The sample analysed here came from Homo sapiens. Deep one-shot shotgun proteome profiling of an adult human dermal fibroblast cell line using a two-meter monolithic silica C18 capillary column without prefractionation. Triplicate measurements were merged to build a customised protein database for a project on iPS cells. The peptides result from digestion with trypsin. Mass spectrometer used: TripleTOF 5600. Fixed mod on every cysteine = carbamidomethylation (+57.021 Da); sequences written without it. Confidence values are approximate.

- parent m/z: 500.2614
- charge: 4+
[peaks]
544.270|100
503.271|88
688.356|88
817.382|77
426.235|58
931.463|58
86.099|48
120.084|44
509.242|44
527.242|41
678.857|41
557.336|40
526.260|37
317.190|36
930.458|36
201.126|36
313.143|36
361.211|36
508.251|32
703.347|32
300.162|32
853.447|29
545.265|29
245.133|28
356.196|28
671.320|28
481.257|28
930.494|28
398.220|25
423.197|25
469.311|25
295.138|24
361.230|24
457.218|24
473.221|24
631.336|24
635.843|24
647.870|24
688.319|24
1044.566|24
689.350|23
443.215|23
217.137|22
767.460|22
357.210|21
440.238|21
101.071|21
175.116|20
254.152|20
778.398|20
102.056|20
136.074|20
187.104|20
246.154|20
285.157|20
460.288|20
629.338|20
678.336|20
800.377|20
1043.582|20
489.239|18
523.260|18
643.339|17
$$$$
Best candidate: STGLNAVPSQILEGQWAAR
Estimated probability: 99%
Elemental formula: C87H140N26O28 | Mass error: -8.3 ppm | Bond coverage: 11 of 18 | Organism: Homo sapiens
Ions assigned:
y1	175.116
y2	246.154
y3	317.190
y4	503.271
y5	631.336
y6	688.356
y7	817.382
y8	930.494
y9	1043.582
b6	544.270
b7	643.339
y3-NH3	300.162
y6-NH3	671.320
y7-NH3	800.377
b6-H2O	526.260
b6-NH3	527.242
internal GLN	285.157
internal PSQI	426.235
internal QWAA	457.218
imm L/I	86.099
imm Q	101.071
imm E	102.056